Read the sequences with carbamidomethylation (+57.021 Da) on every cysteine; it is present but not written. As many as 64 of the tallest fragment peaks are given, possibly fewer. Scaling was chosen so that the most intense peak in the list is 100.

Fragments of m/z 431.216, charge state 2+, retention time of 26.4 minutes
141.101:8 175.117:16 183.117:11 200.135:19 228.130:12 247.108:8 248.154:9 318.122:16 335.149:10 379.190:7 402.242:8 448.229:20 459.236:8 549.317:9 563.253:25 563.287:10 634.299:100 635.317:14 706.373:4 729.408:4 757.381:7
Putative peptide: NLADLCR [firm, 99%]
Chemical formula: C34H60N12O12S
Share of listed intensity explained: 67%
Precursor neutral mass: 860.417 Da
Peak identities:
y1: 175.117
a2: 200.135
b2: 228.130
y2-17: 318.122
y2: 335.149
y3: 448.229
y4: 563.253
y5: 634.299

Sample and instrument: This one is from Mus musculus. Sample details: material: urine. Proteins were cut into peptides with trypsin. Note that the instrument was TripleTOF 5600.